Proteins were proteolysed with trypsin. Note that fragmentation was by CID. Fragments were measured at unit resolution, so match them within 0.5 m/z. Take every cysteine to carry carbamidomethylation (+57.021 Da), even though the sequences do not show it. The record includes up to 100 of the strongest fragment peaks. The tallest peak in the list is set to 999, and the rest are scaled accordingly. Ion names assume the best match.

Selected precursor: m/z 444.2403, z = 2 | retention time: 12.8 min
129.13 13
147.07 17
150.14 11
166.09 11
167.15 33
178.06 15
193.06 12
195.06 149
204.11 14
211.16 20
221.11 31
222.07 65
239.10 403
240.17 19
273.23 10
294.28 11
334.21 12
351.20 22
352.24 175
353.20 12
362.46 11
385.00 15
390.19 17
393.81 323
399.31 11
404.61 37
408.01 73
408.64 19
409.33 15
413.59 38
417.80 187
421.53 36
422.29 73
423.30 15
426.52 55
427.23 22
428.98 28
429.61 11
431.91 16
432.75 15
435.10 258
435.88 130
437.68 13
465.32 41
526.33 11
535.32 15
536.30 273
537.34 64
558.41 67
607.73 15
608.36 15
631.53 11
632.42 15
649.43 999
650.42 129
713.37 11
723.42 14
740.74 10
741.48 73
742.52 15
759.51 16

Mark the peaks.
y3 +GFK = 351.20 | y4 +N = 465.32 | y5 +A = 536.30 | y6 +L = 649.43 | y7^2 +H = 393.81 | b2 +TH = 239.10 | b3 +L = 352.24 | b5 +AN = 537.34 | b7 +GF = 741.48 | b2-18 = 221.11 | a2 = 211.16 | precursor-18^2 = 435.10 | b3 M+1 = 353.20 | y6 M+1 = 650.42 | b7 M+1 = 742.52

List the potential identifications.
1. THLANGFK: 99%